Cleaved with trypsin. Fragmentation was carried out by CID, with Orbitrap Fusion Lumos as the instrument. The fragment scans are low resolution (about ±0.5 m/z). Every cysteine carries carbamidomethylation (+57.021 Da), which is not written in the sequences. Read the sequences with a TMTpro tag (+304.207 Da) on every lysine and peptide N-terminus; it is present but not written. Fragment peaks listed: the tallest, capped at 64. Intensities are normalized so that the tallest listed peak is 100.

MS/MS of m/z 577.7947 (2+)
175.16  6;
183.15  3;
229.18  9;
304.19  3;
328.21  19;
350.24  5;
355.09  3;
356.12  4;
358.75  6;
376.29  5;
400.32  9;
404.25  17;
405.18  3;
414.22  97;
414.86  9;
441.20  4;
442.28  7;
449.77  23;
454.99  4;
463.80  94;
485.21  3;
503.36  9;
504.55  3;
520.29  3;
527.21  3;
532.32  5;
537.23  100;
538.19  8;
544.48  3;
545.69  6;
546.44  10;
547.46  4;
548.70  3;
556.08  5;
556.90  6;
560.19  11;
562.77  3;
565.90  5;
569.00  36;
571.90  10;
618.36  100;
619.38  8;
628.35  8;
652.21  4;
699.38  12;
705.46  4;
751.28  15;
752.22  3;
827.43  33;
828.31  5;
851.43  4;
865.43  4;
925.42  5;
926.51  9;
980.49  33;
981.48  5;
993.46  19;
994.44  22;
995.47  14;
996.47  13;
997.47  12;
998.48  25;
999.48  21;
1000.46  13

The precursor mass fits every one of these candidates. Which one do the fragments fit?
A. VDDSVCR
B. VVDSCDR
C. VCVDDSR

B, namely VVDSCDR. Matches (b and y ions) = 5 for A, 12 for B and 5 for C.

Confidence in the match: firm, 99%
Interpreted peaks: 618.36: b3 | 537.23: y4 | 569.00: precursor-H2O(2+) | 980.49: b6 | 404.25: b1 | 751.28: y6 | 503.36: b2 | 538.19: y4 iso1 | 619.38: b3 iso1 | 175.16: y1 | 376.29: a1 | 981.48: b6 iso1 | 652.21: y5 | 705.46: b4 | 865.43: b5 | 405.18: b1 iso1 | 504.55: b2 iso1 | 752.22: y6 iso1